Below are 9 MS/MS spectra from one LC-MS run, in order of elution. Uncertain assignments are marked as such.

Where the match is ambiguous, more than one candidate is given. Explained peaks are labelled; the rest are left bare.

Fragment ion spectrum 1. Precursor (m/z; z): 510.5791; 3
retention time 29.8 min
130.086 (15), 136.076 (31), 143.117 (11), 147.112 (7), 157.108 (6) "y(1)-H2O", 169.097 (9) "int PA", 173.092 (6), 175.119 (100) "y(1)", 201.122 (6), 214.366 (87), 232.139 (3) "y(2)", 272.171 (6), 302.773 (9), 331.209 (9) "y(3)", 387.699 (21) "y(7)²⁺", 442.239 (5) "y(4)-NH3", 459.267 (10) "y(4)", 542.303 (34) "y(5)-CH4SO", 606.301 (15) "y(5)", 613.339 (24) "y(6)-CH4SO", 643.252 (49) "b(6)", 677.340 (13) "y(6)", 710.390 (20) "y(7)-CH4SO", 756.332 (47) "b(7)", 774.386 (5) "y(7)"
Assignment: M[Oxidation]VHSGDLPAM[Oxidation]QVGR, 0.98
PTMs: oxidation on M1 and oxidation on M10; Neutral mass: 1528.715 Da; Order taken from the database: M1-D6

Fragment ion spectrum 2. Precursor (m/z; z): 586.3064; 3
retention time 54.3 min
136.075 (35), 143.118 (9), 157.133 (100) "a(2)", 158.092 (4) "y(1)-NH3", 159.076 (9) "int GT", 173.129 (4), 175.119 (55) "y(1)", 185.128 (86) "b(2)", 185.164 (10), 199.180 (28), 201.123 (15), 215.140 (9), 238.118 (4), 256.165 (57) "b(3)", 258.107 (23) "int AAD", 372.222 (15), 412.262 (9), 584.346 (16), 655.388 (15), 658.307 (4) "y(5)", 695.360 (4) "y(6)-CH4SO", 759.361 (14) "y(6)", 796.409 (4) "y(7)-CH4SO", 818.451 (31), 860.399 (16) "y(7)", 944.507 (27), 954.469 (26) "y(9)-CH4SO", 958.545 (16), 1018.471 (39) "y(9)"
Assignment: ALALAADLGTTTAQM[Oxidation]HR, 0.90
PTMs: oxidation on M15; Neutral mass: 1755.897 Da; Order taken from the database: A1-L2, L4-L8, G9-T10, A13-H16

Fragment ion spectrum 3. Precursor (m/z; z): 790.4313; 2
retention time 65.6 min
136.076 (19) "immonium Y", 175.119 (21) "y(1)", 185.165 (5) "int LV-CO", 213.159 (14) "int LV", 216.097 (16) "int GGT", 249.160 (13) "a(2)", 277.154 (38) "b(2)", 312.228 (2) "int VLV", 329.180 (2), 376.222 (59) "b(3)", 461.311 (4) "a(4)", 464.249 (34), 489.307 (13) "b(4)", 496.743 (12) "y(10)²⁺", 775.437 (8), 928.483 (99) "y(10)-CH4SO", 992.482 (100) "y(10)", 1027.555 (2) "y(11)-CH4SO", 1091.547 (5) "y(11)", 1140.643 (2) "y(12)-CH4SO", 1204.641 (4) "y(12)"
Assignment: YLVLVPGGTM[Oxidation]TGISR, 0.90
PTMs: oxidation on M10; Neutral mass: 1578.848 Da; Order taken from the database: Y1-L2, P6-S14

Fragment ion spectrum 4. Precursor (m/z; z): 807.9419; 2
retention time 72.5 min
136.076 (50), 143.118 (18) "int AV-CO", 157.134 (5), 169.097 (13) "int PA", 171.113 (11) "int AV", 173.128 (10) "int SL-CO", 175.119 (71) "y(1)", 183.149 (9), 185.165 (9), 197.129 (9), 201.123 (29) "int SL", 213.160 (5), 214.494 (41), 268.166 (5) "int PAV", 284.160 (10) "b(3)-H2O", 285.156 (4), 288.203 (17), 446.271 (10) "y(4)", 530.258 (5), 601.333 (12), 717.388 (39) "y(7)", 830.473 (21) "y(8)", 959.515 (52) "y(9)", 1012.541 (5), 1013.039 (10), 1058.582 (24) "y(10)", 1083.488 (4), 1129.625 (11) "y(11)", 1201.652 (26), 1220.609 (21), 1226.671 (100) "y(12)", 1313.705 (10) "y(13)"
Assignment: TSLSPAVELGVDSLAR, 0.99
PTMs: none; Neutral mass: 1613.869 Da; Order taken from the database: T1-L3, G10-D12, S13-A15

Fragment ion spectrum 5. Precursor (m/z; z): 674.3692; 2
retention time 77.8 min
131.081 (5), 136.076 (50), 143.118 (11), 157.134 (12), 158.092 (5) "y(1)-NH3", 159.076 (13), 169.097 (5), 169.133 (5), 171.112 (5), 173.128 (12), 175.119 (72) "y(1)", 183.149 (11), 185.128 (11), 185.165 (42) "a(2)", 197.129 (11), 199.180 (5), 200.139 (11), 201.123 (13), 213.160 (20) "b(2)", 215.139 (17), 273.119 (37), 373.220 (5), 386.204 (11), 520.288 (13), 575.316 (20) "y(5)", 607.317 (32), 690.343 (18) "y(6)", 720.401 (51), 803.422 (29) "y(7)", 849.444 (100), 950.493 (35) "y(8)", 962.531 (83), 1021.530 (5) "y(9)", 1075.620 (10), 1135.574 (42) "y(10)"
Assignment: LVNAFLDLAESR, 0.99
PTMs: none; Neutral mass: 1346.724 Da; Order taken from the database: L1-V2, L8-S11

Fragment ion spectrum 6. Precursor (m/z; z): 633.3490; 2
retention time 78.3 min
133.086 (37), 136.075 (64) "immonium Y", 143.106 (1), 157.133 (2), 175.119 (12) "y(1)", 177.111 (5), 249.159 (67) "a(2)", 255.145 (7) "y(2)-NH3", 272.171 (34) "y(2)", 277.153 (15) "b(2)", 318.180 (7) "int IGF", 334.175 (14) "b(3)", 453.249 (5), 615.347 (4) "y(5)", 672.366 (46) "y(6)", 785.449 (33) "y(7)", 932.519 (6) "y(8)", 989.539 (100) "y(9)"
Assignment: YIGFLGTLEPR, 0.99
PTMs: none; Neutral mass: 1264.683 Da; Order taken from the database: Y1-I2, T7-E9

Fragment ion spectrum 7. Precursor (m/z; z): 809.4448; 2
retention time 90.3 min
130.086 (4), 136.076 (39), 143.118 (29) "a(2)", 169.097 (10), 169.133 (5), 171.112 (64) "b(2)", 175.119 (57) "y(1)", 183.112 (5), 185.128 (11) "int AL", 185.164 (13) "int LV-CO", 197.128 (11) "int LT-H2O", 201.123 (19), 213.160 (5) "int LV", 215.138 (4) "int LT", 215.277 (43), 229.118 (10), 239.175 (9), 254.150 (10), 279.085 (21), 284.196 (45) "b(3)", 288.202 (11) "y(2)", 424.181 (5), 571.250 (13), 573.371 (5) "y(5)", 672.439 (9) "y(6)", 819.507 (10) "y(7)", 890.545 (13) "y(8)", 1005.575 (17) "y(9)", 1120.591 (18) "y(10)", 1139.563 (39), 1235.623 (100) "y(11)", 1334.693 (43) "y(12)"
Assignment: VALVDDDAFVLTALR, 0.99
PTMs: none; Neutral mass: 1616.875 Da; Order taken from the database: V1-A2, L11-A13

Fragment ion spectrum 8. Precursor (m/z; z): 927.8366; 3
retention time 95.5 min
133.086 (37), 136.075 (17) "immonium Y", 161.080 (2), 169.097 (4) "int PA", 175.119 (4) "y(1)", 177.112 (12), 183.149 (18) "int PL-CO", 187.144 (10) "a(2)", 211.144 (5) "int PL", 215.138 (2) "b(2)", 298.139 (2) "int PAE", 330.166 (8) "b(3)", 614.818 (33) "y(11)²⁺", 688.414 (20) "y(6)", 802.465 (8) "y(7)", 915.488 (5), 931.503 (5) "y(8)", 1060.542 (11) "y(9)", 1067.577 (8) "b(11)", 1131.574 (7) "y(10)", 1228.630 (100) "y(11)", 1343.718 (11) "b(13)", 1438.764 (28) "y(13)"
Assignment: TLDVGGDKPLAYLPIPAEENPFLGVR, 0.75 / TLDVGGDKPLAYLPLPAEENPFLGVR, 0.15
The sequence fits with Ile and with Leu.
Neutral mass: 2780.488 Da

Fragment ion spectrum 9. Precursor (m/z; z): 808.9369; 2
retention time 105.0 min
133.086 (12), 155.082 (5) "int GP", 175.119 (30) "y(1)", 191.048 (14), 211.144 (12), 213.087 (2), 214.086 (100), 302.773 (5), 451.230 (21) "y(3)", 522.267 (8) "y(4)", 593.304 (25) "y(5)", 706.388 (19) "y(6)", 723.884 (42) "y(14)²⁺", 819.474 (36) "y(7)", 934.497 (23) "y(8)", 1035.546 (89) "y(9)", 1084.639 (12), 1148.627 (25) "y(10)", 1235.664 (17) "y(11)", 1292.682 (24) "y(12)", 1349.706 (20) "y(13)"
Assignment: LGPGGSLTDLLAAFER, 0.99
PTMs: none; Neutral mass: 1615.859 Da; Order taken from the database: L1-G2, F14-E15

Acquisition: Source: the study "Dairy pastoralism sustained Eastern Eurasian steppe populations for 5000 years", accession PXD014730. Proteins were proteolysed with trypsin. Mass spectrometer: Q Exactive.